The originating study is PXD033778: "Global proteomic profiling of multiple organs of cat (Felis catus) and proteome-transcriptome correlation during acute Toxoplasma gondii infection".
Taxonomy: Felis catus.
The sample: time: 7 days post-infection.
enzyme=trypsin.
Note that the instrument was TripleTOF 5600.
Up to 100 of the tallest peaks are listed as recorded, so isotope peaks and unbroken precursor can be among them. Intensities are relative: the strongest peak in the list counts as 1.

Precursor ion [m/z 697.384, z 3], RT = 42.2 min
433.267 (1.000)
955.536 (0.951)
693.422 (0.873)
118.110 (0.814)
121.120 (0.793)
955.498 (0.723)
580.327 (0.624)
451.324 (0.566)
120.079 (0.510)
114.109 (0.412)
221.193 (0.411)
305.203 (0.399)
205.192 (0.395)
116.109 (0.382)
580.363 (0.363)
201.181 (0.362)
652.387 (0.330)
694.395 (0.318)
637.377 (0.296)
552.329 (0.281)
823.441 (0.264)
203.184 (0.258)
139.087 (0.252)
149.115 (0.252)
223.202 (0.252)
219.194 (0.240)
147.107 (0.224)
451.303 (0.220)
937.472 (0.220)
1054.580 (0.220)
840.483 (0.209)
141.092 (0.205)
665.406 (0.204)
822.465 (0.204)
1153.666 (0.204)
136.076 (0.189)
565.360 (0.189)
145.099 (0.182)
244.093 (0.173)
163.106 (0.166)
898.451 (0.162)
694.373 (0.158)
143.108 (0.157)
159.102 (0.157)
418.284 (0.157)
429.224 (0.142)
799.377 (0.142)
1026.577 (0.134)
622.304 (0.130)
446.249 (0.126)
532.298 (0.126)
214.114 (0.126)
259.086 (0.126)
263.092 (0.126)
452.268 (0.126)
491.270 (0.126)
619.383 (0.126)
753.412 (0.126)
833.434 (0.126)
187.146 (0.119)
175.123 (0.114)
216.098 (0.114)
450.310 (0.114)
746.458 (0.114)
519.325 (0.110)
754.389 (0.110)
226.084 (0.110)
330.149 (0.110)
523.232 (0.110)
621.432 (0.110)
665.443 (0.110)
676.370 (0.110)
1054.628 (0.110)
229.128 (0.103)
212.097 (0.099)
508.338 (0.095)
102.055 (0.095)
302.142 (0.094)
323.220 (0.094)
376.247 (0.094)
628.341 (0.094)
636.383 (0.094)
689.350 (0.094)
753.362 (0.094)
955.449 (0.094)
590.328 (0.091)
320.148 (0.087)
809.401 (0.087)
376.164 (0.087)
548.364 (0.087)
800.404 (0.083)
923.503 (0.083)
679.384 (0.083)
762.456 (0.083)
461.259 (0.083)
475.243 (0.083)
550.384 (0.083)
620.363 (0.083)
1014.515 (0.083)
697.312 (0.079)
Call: [iTRAQ8plex]-QFIFDVVNEGGEK[iTRAQ8plex]
Match confidence: near certain
Modified residues: an iTRAQ 8-plex tag on the N-terminus and an iTRAQ 8-plex tag on K13
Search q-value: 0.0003
Taxon: Felis catus
Order not shown by the fragments: none
Labelled peaks:
102.055	immonium E
114.109	tag reporter
116.109	tag reporter
118.110	tag reporter
121.120	tag reporter
244.093	internal EGG
433.267	b1
451.324	y1
580.327	b2
580.363	y2
619.383	y3-H2O
620.363	y3-NH3
637.377	y3
693.422	b3
694.395	y4
822.465	b4-H2O
823.441	y5
840.483	b4
937.472	y6
955.536	b5
1054.580	b6
1153.666	b7